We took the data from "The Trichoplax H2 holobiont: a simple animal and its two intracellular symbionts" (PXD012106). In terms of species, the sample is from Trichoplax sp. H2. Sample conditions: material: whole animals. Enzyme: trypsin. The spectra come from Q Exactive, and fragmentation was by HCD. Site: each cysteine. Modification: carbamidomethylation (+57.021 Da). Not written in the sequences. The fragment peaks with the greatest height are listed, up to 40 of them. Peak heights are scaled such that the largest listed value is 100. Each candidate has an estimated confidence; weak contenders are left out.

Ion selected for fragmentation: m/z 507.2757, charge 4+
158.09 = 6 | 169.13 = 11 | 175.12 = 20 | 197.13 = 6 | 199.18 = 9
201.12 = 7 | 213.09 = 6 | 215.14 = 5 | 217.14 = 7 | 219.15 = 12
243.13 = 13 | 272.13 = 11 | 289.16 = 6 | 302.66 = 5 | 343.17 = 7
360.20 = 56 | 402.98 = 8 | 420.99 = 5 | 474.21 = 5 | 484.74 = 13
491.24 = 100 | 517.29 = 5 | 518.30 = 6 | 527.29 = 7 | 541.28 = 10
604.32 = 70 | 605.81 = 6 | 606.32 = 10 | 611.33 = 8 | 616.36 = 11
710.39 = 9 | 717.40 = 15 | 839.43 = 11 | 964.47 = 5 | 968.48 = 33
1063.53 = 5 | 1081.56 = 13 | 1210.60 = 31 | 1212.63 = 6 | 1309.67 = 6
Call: FVIHNVEELEVLLMANR, 0.99
Molecular formula: C91H148N24O26S; Monoisotopic mass: 2025.0717 Da; Mass error: +1.0 ppm; Cleavages seen: 12 of 16
Ion assignments:
491.24  y4
604.32  y5
360.20  y3
968.48  b8
1210.60  b10
175.12  y1
717.40  y6
1081.56  b9
484.74  b8²⁺
243.13  int(EL)
219.15  a2
839.43  b7
272.13  y2-NH3
541.28  b9²⁺
710.39  b6
611.33  b5
343.17  y3-NH3
289.16  y2
1309.67  b11
605.81  b10²⁺
158.09  y1-NH3
302.66  y5²⁺
474.21  y4-NH3
215.14  int(EL-CO)